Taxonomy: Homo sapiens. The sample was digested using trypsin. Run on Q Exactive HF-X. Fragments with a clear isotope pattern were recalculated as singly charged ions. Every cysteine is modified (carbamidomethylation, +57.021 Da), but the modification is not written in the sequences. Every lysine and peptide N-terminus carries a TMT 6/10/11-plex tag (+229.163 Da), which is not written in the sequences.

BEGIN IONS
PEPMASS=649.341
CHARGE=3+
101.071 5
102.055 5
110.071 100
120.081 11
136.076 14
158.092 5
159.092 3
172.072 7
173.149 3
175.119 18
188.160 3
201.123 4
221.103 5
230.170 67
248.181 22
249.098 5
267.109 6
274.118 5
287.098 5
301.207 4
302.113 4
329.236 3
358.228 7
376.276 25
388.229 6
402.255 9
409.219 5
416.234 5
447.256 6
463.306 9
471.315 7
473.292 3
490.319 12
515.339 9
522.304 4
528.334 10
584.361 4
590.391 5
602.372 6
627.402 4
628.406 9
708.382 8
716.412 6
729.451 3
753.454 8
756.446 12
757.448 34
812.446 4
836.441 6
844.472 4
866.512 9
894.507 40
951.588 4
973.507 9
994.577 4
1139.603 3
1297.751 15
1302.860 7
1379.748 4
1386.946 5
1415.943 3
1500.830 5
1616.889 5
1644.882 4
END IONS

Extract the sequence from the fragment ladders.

The neutral mass of the precursor (m/z 649.341, 3+) is 1945.001 Da.

Stepping through the y ions from the C-terminus, beginning from water plus a proton (19.018):
y1 175.119: +156.101 = R
y3 409.219: +234.100 = a gap consistent with A + Y, or F + S, or H + P
y4 522.304: +113.085 = L/I
y5 708.382: +186.078 = W
y6 836.441: +128.059 = Q
Gap from the last y ion to MH+: 1109.57 = an unresolved gap

For the b series, read from the N-terminus and start from a proton (1.007):
b1 301.207: +300.200 = A with the terminal +229.16
b2 402.255: +101.048 = T
b3 515.339: +113.084 = L/I
b4 602.372: +87.033 = S
b5 716.412: +114.040 = N
b6 844.472: +128.060 = Q
b7 973.507: +129.035 = E

The complement of y 836.441 lies 137.07 from b 973.507: H

Partial sequence: ATLSNQEHQWL(234.100 Da)R. Leu and Ile weigh the same, so both are written L.

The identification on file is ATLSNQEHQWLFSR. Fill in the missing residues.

234.100: FS, 234.100 by calculation
Whole peptide: calculated 1945.001 Da, measured 1945.001.

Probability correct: 99%
Peak identities: 175.119 = y1 | 409.219 = y3 | 522.304 = y4 | 708.382 = y5 | 836.441 = y6 | 301.207 = b1 | 402.255 = b2 | 515.339 = b3 | 602.372 = b4 | 716.412 = b5 | 844.472 = b6 | 973.507 = b7 | 158.092 = y1-17 | 584.361 = b4-18 | 101.071 = immonium Q | 102.055 = immonium E | 110.071 = immonium H | 120.081 = immonium F | 159.092 = immonium W | 230.170 = tag ion